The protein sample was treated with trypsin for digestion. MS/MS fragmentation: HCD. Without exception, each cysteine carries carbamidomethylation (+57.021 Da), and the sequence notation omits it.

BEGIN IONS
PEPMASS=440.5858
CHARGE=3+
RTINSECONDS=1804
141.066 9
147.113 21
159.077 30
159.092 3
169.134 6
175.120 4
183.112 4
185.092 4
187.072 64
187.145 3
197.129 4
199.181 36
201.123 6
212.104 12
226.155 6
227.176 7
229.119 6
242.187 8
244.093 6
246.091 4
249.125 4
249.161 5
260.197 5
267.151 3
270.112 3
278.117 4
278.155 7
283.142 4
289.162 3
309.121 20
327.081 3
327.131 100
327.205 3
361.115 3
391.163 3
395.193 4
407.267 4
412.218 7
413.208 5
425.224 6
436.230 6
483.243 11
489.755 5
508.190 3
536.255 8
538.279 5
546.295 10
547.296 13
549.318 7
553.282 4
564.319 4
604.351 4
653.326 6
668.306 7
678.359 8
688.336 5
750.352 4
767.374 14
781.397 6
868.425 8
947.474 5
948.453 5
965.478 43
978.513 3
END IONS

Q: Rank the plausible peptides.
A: IIKPSLDQFMK
Estimated probability: 99%

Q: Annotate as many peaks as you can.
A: {"y8": 965.48, "a2": 199.18, "y1": 147.11, "y9++": 547.30, "y8++": 483.24, "y4-NH3": 536.26, "y7": 868.43, "y5": 668.31, "y2": 278.16, "b2": 227.18, "b3-H2O++": 169.13, "y3": 425.22, "y6": 781.40, "y8-NH3": 948.45, "y8-H2O": 947.47, "internal-PSLDQF": 688.34, "internal-PSLD": 413.21, "y4": 553.28, "internal-DQF": 391.16}

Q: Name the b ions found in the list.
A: b2.